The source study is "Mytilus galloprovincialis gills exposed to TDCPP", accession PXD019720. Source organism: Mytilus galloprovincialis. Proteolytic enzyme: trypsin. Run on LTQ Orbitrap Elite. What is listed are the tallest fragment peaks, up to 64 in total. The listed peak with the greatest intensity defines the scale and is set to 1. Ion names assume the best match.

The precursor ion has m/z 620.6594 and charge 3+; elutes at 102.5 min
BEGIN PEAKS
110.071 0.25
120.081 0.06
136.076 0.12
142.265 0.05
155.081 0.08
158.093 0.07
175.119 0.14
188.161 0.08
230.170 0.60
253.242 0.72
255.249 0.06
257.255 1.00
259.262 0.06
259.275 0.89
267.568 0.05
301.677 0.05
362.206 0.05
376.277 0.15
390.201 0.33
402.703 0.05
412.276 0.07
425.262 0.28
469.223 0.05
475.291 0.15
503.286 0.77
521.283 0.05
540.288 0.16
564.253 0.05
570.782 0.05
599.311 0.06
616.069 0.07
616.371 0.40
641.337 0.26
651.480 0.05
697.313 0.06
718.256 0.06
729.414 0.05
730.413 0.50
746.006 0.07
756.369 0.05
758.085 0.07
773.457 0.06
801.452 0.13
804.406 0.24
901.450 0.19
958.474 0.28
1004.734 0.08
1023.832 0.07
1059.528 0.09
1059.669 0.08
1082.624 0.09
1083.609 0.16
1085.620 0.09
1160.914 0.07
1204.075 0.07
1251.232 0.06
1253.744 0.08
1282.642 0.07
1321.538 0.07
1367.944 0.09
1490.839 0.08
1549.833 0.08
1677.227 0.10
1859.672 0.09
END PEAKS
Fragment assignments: 110.071 is immonium H, 136.076 is immonium Y, 155.081 is internal GP, 158.093 is y1-NH3, 175.119 is y1, 230.170 is intact tag, 362.206 is a1, 390.201 is b1, 402.703 is y6++, 425.262 is y3, 475.291 is a2, 503.286 is b2, 540.288 is y4, 616.371 is b3, 641.337 is y5, 730.413 is b4, 773.457 is a5, 801.452 is b5, 804.406 is y6, 901.450 is y7, 958.474 is y8, 1059.528 is y9
Putative peptide: [TMT6plex]-C[Carbamidomethyl]IINATGPYTDHIR [99%]
Calculated mass: 1858.9563 Da
Share of listed intensity explained: 49%
Bond coverage: 12 of 13
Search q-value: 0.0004
From protein: Glycerol-3-phosphate dehydrogenase (MGAL_10B063927, A0A8B6FJG6)
Protein's organism: Mytilus galloprovincialis
Order not shown by the fragments: H12-I13